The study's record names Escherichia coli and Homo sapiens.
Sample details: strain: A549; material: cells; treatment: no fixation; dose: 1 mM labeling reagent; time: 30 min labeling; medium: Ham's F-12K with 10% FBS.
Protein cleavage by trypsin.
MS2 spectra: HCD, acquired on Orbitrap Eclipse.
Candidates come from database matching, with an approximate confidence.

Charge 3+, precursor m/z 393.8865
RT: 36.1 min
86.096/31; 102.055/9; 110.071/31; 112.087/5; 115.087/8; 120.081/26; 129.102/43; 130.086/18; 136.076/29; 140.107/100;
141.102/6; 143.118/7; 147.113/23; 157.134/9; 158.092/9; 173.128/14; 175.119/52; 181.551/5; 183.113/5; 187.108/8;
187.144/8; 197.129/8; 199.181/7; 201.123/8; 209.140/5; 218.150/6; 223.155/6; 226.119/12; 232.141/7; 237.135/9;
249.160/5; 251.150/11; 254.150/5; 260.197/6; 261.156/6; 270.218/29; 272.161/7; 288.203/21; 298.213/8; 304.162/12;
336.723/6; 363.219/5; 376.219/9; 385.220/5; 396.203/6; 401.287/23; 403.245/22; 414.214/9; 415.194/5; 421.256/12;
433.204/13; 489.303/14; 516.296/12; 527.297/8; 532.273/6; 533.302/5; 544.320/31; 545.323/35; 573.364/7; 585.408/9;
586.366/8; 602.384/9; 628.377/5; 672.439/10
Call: HVK(prop)LNVEER (fairly confident)
Modifications: propionylation on K3
Chemical formula: C51H86N16O16
Calculated monoisotopic mass: 1178.6408 Da
Precursor mass error: -2.6 ppm
Explained intensity: 25%
Cleavages seen: 6 of 8
Protein match: Ephrin type-A receptor 2 (EPHA2, P29317)
Organism: Homo sapiens
Measured neutral mass: 1178.638 Da
Ion assignments: y1 = 175.119, y2 = 304.162, y3 = 433.204, y4 = 532.273, b2 = 237.135, b3 = 421.256, y1-NH3 = 158.092, y3-H2O = 415.194, b3-H2O = 403.245, a2 = 209.140, Imm-L/I = 86.096, Imm-E = 102.055, Imm-H = 110.071, Imm-R-NH3 = 112.087